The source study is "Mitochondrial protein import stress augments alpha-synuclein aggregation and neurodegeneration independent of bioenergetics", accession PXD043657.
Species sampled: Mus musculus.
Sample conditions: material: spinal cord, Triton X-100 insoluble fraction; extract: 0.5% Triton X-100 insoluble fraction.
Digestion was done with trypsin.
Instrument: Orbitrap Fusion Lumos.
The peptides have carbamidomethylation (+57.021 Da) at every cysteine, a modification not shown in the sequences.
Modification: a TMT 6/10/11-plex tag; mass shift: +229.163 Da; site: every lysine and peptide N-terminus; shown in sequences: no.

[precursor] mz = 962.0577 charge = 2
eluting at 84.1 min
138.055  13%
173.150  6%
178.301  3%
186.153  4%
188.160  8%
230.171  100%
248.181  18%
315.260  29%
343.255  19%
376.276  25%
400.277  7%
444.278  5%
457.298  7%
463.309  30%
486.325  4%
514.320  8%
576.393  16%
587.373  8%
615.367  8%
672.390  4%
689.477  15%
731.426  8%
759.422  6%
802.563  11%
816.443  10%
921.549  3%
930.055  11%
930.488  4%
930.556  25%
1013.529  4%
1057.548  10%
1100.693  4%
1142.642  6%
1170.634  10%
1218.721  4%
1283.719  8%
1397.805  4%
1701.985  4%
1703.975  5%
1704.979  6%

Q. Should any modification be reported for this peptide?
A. Yes. Modification entry: oxidation on M9.

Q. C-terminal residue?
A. K, lysine.

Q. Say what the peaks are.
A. 376.276 (y1), 463.309 (y2), 576.393 (y3), 689.477 (y4), 802.563 (y5), 343.255 (b1), 400.277 (b2), 457.298 (b3), 514.320 (b4), 615.367 (b5), 672.390 (b6), 759.422 (b7), 816.443 (b8), 1100.693 (y9-CH4SO), 1057.548 (b11-CH4SO), 1170.634 (b12-CH4SO), 1283.719 (b13-CH4SO), 315.260 (a1), 486.325 (a4), 587.373 (a5), 731.426 (a7), 930.055 (p-CH4SO²⁺), 230.171 (cleaved tag), 930.556 (p-CH4SO²⁺ isotope)

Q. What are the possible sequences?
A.
1. LGGGTGSGM(+15.99)GTLLISK - 99%